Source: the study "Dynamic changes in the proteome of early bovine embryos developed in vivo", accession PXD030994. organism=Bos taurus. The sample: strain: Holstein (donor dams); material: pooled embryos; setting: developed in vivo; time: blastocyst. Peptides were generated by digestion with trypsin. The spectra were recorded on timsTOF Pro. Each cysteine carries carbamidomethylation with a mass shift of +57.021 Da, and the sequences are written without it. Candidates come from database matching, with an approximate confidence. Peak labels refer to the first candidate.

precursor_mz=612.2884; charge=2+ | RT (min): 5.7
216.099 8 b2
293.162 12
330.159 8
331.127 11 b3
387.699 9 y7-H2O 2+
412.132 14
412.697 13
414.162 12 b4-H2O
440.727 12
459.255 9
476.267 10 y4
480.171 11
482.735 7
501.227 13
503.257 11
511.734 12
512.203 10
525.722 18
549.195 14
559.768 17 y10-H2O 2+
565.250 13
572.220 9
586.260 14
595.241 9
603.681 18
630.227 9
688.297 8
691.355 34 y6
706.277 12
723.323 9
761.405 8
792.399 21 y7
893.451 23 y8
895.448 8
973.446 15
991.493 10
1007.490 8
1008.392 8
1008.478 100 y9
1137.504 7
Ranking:
1. SQDTTSQSLEK [99%]
PTMs: none
Formula: C48H82N14O23
Error: -4.5 ppm
Share of listed intensity explained: 43%
Backbone bonds with an ion: 5 of 10
Protein: AT-hook containing transcription factor 1 (AHCTF1, A0ABI0NZI5)
Residues: 1335-1345
Species: Bos taurus
Observed mass: 1222.562 Da
Order not fixed by the main ion series: S1-Q2, S6-Q7, S8-K11